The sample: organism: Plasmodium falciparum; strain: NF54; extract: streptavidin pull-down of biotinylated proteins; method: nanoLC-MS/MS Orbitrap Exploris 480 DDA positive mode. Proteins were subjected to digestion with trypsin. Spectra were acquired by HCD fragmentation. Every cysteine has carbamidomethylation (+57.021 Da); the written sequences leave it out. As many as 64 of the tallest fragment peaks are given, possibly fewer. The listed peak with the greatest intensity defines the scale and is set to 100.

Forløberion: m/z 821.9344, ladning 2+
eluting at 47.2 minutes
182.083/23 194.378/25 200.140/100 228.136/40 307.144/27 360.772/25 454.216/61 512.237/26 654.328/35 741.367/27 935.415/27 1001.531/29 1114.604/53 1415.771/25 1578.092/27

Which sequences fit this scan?
NLDSVLFLSSLFCK
Confidence: 99%
Alternatives: none

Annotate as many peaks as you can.
307.14 → y2
454.22 → y3
654.33 → y5
741.37 → y6
1001.53 → y8
1114.60 → y9
228.14 → b2
512.24 → b5-NH3
200.14 → a2

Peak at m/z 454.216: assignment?
The ion at m/z 454.216 is y3, corresponding to the last 3 residues (FCK), charge 1+.

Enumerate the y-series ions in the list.
y2, y3, y5, y6, y8 and y9.

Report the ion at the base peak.
That's a2 at m/z 200.140, in other words the first 2 residues (NL), charge 1+, minus CO.

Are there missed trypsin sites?
None present.